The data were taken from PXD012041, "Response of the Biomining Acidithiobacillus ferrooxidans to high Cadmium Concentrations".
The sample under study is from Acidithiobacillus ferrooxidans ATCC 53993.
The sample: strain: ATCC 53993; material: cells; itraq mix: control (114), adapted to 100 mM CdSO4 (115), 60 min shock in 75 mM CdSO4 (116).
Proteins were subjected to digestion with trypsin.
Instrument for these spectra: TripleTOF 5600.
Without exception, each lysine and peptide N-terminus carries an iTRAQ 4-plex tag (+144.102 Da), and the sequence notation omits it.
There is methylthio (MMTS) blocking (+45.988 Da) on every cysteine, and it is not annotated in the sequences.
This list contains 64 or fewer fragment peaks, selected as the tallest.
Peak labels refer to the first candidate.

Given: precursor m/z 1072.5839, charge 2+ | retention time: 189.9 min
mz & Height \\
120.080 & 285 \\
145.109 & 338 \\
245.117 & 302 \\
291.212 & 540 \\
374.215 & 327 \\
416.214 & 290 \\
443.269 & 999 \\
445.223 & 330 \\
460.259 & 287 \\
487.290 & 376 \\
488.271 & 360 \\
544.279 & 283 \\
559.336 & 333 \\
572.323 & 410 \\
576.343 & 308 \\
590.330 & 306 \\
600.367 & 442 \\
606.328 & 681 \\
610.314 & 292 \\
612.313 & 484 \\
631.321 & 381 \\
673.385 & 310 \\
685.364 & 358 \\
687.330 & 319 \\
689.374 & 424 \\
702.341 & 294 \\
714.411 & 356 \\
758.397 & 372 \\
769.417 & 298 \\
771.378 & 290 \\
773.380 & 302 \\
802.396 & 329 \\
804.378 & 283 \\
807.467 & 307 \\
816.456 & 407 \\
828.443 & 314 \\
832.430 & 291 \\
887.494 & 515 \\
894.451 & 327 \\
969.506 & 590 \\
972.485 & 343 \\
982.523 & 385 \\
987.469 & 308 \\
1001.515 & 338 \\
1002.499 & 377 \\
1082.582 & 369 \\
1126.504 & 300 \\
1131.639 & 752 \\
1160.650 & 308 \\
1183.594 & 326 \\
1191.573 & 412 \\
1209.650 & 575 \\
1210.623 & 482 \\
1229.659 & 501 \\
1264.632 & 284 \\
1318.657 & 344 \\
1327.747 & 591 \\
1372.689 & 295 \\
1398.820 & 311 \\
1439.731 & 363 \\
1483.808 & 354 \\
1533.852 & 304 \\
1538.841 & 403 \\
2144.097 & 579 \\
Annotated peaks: imm. F (120.08); tag ion (145.11); y1 (291.21); b3 (443.27); b4 (606.33); b5-H2O (685.36); b6 (816.46); y7 (969.51); y8 (1082.58); y9 (1229.66); y12 (1538.84)
First choice: GLQYPLVFLPFIATCK, probability 90%
PTMs: only the fixed ones; Elemental formula: C98[13C]6H162N20[15N]2O22S2; Calculated monoisotopic mass: 2143.1817 Da; Precursor error: -13.3 ppm; Explained intensity: 22%; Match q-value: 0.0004; Protein match: RecBCD enzyme subunit RecB (recB, A0A2W1K2V9); Residues: 777-792; Neutral mass: 2143.153 Da; Order taken from the database: G1-Q3, P5-L6, P10-C15